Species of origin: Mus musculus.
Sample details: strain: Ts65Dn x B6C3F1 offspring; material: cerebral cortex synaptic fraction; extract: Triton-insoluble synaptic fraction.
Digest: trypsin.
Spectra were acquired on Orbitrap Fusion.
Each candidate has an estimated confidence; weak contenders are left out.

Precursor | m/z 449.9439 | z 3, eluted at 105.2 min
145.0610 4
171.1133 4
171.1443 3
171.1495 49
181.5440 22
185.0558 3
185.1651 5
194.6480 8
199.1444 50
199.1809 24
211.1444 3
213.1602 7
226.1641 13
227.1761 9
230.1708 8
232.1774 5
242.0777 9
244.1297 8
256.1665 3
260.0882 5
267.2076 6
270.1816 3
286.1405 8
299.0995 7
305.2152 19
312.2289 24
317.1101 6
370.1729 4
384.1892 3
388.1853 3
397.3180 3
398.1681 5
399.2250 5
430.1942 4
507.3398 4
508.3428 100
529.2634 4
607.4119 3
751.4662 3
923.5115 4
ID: VVLIGDSGVGK[TMTpro] (prob. 99%)
Modified residues: a TMTpro tag on K11
Monoisotopic mass: 1346.8094 Da
Precursor mass error: +0.3 ppm
Bonds covered: 7 of 10
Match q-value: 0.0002
Observed mass: 1346.810 Da
Stretches of unproven order: G5-D6, S7-G8
Fragment assignments: y2 at 508.3428, b2 at 199.1444, a2 at 171.1495, b3 at 312.2289, internal LI-CO at 199.1809, whole tag at 305.2152, y1++ at 226.1641, internal LI at 227.1761, internal GDS-H2O at 242.0777, internal SGV at 244.1297, internal IGD at 286.1405, internal VL at 213.1602, internal GDSG at 317.1101, internal VL-CO at 185.1651, internal GDS at 260.0882, internal LIGD at 399.2250, y7 at 923.5115, internal SG at 145.0610, internal IG at 171.1133, y5 at 751.4662, y3 at 607.4119